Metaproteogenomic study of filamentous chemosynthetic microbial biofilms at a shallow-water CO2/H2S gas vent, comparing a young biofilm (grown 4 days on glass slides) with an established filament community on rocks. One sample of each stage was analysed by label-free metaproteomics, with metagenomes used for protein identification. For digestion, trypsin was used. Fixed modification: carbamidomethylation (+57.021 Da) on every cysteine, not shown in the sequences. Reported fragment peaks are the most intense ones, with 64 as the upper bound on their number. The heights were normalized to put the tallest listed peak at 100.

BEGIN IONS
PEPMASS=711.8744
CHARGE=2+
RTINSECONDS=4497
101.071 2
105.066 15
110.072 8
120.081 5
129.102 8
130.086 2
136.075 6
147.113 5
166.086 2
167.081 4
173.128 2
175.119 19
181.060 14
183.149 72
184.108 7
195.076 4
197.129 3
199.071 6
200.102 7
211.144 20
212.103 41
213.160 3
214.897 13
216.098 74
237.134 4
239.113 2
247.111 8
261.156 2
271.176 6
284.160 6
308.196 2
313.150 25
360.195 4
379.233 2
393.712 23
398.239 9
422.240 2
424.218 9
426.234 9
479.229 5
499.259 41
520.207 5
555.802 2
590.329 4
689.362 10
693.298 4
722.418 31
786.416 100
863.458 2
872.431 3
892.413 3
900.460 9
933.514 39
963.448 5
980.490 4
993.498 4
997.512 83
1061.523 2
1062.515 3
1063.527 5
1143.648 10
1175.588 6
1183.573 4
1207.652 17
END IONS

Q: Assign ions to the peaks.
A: 147.113 [y(1)]; 261.156 [y(2)]; 479.229 [y(4)]; 689.362 [y(6)]; 786.416 [y(7)]; 393.712 [y(7)²⁺]; 900.460 [y(8)]; 997.512 [y(9)]; 499.259 [y(9)²⁺]; 555.802 [y(10)²⁺]; 1207.652 [y(11)]; 216.098 [b(2)]; 313.150 [b(3)]; 426.234 [b(4)]; 129.102 [y(1)-H2O]; 130.086 [y(1)-NH3]; 722.418 [y(7)-CH4SO]; 933.514 [y(9)-CH4SO]; 980.490 [y(9)-NH3]; 1143.648 [y(11)-CH4SO]; 199.071 [b(2)-NH3]; 398.239 [a(4)]; 183.149 [int PI-CO]; 184.108 [int PN-CO]; 211.144 [int PI]; 212.103 [int PN]; 308.196 [int PIP]; 379.233 [int PPLA]; 422.240 [int PIPN]; 590.329 [int PNPPLA]; 101.071 [immonium Q]

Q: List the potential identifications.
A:
#1 SQPIPNPPLAM(ox)NK [near certain, 99%]